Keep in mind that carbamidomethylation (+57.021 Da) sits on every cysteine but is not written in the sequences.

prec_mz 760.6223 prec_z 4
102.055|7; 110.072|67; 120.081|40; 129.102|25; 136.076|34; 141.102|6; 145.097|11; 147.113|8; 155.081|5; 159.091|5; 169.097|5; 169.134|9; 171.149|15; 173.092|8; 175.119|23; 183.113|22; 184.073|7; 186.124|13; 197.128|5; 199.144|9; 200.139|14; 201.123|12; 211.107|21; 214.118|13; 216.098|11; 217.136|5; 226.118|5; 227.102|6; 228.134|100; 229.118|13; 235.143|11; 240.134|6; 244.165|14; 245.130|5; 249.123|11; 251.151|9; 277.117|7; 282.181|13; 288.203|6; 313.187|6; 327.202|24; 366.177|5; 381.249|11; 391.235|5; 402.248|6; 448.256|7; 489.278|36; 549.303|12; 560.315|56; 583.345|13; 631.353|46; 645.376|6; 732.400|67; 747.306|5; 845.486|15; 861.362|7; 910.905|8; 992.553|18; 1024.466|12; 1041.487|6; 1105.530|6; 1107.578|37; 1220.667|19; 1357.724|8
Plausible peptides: {"LNVVEFEKDDDTNYHIDFITAASNLR": "secure, 99%"}
Formula: C134H203N35O46
Share of listed intensity explained: 77%
Bond coverage: 14 of 25
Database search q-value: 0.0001
Precursor neutral mass: 3038.460 Da
Fragment matches: 102.055 is imm(E), 110.072 is imm(H), 120.081 is imm(F), 136.076 is imm(Y), 145.097 is int. TA-CO, 155.081 is int. TA-H2O, 171.149 is int. VV-CO, 173.092 is int. TA, 175.119 is y1, 186.124 is int. NV-CO, 199.144 is int. VV, 200.139 is a2, 201.123 is int. VE-CO, 211.107 is b2-NH3, 214.118 is int. NV, 216.098 is int. TN, 228.134 is b2, 229.118 is int. VE, 249.123 is int. EF-CO, 251.151 is int. HI, 277.117 is int. EF, 288.203 is y2, 313.187 is int. NVV, 327.202 is b3, 366.177 is int. HID, 402.248 is y3, 489.278 is y4, 560.315 is y5, 631.353 is y6, 732.400 is y7, 845.486 is y8, 992.553 is y9, 1024.466 is b17(2+), 1107.578 is y10, 1220.667 is y11, 1357.724 is y12

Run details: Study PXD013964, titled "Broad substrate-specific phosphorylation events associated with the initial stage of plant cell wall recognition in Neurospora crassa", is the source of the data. The sample originates from Neurospora crassa. Enzyme: trypsin. Spectra were acquired on Q Exactive.